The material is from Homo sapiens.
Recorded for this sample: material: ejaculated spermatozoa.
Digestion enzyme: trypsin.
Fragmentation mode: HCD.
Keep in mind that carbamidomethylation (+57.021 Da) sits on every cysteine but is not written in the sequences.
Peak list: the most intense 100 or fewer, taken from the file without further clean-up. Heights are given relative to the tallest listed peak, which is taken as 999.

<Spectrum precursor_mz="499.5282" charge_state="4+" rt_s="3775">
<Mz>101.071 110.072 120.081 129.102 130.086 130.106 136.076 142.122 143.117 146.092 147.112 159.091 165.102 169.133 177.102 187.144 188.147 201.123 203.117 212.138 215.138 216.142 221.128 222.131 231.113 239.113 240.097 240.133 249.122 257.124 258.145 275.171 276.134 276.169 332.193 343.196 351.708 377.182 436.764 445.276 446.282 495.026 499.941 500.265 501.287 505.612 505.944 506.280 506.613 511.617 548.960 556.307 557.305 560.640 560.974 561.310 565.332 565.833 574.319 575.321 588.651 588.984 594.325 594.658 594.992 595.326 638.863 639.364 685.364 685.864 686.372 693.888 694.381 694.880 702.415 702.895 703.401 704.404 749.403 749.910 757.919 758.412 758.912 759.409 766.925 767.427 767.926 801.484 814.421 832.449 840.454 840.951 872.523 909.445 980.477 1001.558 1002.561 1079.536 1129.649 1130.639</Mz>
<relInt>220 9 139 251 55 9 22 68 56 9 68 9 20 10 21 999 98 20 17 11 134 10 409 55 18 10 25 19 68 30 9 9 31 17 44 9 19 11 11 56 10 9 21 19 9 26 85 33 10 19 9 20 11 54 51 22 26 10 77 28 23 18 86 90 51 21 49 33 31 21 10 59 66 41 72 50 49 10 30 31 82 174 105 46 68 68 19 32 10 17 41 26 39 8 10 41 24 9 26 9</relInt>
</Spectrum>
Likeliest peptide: TITFQQFKEAVKELGQK
How sure: high, 99%
Chemical formula: C91H147N23O27 | Intensity explained: 86% | Precursor neutral mass: 1994.084 Da | Residues whose order the peaks leave open: T1-I2
Peaks accounted for: 187.144: a2; 221.128: int TF-CO; 129.102: y1-H2O; 101.071: imm Q; 758.412: y13-NH3²⁺; 120.081: imm F; 215.138: b2; 758.912: y13-NH3²⁺+i; 188.147: a2+i; 594.658: y15³⁺+i; 594.325: y15³⁺; 757.919: y13-H2O²⁺; 574.319: y5; 702.415: y6; 766.925: y13²⁺; 767.427: y13²⁺+i; 249.122: int TF; 147.112: y1; 694.381: y12-NH3²⁺; 693.888: y12-H2O²⁺; 445.276: y4; 222.131: int TF-CO+i; 130.086: y1-NH3; 560.640: y14³⁺; 594.992: y15³⁺+2i; 560.974: y14³⁺+i; 702.895: y12²⁺; 638.863: y11²⁺; 703.401: y12²⁺+i; 759.409: y13-NH3²⁺+2i; 332.193: y3; 694.880: y12-NH3²⁺+i; 840.454: y14²⁺; 1001.558: y9; 872.523: y8; 639.364: y11²⁺+i; 801.484: y7; 276.134: int FQ; 257.124: int QQ; 575.321: y5+i; 565.332: y10²⁺; 840.951: y14²⁺+i; 1129.649: y10; 1002.561: y9+i; 561.310: y14³⁺+2i; 595.326: y15³⁺+3i; 556.307: y5-H2O; 511.617: y13³⁺; 767.926: y13²⁺+2i; 351.708: y6²⁺; 231.113: int TF-H2O; 832.449: b14²⁺; 276.169: int FK; 377.182: int TFQ; 557.305: y5-H2O+i; 436.764: y8²⁺; 565.833: y10²⁺+i; 216.142: b2+i; 446.282: y4+i; 343.196: y6-NH3²⁺; 130.106: y1-H2O+i; 495.026: prec-H2O⁴⁺; 275.171: y2; 501.287: y9²⁺; 258.145: y2-NH3